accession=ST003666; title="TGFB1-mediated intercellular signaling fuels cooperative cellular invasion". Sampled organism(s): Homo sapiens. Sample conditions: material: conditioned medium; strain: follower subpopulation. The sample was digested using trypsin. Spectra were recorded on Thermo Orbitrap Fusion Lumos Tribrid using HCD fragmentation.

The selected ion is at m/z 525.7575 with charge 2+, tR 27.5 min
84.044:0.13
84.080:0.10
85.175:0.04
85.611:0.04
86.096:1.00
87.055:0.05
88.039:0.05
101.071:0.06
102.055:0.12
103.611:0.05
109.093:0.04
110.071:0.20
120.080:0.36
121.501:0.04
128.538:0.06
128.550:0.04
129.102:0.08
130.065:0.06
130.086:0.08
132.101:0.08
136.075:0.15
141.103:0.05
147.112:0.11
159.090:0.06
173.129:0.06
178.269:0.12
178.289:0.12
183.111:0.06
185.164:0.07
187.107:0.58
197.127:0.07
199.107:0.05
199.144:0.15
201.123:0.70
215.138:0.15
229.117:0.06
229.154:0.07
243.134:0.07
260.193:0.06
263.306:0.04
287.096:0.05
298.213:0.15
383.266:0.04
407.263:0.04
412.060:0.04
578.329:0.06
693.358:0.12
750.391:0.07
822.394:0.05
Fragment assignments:
- 147.112: y1+ +K
- 260.193: y2+ +L
- 407.263: y3+ +F
- 578.329: y5+ +GN
- 693.358: y6+ +D
- 822.394: y7+ +E
- 229.117: b2+ +DL
- 129.102: y1-H2O+
- 130.086: y1-NH3+
- 88.039: a1+
- 201.123: a2+
- 215.138: int. LE-CO
- 243.134: int. LE
- 287.096: int. DGN
- 84.044: imm E-H2O
- 84.080: imm K-NH3
- 86.096: imm L/I
- 87.055: imm N
- 102.055: imm E
- 120.080: imm F
Peptide matches:
1. DLEDGNFLK 0.85
Molecular formula: C46H71N11O17; Monoisotopic mass: 1049.5029 Da; Mass error: -2.4 ppm; Explained intensity: 57%; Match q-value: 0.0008; Source protein: 5'-nucleotidase domain-containing protein 1 (NT5DC1, Q5TFE4); Position in protein: 69-77; Species: Homo sapiens; Neutral mass: 1049.500 Da; Order not fixed by the main ion series: D1-L2, G5-N6